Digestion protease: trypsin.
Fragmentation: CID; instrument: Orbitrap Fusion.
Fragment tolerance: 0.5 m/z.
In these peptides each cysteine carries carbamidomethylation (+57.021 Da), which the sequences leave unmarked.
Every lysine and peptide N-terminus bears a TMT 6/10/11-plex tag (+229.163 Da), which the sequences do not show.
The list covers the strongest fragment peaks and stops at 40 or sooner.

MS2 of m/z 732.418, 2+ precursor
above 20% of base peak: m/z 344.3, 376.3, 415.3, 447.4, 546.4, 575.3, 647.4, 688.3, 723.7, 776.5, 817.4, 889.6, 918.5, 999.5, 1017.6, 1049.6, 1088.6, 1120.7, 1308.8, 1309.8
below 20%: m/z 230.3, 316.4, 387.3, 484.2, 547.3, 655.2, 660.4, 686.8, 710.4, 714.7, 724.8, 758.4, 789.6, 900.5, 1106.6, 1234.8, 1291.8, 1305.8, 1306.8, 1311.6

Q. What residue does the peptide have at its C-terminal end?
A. Lysine, written K.

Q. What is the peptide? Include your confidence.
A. NACLETVAK (99%)

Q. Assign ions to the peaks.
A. y1 +K at 376.3, y2 +A at 447.4, y3 +V at 546.4, y4 +T at 647.4, y5 +E at 776.5, y6 +L at 889.6, y7 +C at 1049.6, y8 +A at 1120.7, b1 +N at 344.3, b2 +A at 415.3, b3 +C at 575.3, b4 +L at 688.3, b5 +E at 817.4, b6 +T at 918.5, b7 +V at 1017.6, b8 +A at 1088.6, y5-18 at 758.4, b6-18 at 900.5, b7-18 at 999.5, a1 at 316.4, a2 at 387.3, a4 at 660.4, precursor-18^2 at 723.7